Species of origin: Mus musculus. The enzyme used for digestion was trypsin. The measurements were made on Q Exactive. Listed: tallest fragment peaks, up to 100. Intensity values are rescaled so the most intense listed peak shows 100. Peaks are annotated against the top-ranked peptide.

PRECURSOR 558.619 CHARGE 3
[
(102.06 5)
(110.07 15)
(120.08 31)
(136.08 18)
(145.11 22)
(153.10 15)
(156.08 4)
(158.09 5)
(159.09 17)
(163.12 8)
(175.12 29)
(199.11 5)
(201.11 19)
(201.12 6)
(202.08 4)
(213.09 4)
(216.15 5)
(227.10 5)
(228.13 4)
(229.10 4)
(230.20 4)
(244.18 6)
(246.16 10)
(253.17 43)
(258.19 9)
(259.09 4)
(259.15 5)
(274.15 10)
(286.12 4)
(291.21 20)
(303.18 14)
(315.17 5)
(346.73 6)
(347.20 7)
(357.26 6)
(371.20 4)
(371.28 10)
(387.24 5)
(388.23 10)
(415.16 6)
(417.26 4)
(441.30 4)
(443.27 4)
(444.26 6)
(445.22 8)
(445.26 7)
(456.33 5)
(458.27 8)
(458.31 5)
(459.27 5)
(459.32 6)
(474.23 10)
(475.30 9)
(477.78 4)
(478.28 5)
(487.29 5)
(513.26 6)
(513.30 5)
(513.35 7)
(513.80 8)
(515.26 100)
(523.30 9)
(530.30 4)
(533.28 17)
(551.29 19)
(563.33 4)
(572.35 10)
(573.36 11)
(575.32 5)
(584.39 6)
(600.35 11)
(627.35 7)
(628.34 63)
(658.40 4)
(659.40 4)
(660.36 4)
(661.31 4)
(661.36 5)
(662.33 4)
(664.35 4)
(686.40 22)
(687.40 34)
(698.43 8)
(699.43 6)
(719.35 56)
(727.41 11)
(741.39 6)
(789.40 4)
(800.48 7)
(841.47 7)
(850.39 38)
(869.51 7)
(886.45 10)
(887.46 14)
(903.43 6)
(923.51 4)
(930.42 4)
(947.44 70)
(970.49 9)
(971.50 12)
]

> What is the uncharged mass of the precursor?
1672.835 Da, i.e. (m/z − 1.00728) × 3.

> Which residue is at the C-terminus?
Residue: arginine (R).

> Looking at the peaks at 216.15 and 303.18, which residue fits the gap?
Between the peaks lies a gap of 87.03, matching serine (S), for which the residue mass is 87.03.

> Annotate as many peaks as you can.
m/z 515.26: b4+
m/z 947.44: y8+
m/z 628.34: b5+
m/z 719.35: y6+
m/z 850.39: y7+
m/z 175.12: y1+
m/z 145.11: cleaved tag
m/z 159.09: imm(W)
m/z 533.28: y4+
m/z 303.18: b2+
m/z 727.41: b6+
m/z 600.35: a5+
m/z 246.16: y2+
m/z 474.23: y8++
m/z 347.20: y3+
m/z 415.16: int(PMGE)
m/z 158.09: y1-NH3+
m/z 216.15: b1+
m/z 102.06: imm(E)
m/z 662.33: y5+
m/z 930.42: y8-NH3+
m/z 286.12: int(PMG)

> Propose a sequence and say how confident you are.
[iTRAQ4plex]-ASPDLVPMGEWTAR
P(correct): 99%

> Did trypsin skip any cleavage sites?
No site was missed.

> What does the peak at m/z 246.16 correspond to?
m/z 246.16 is identified as y2+, representing the last 2 residues (AR), charge 1+.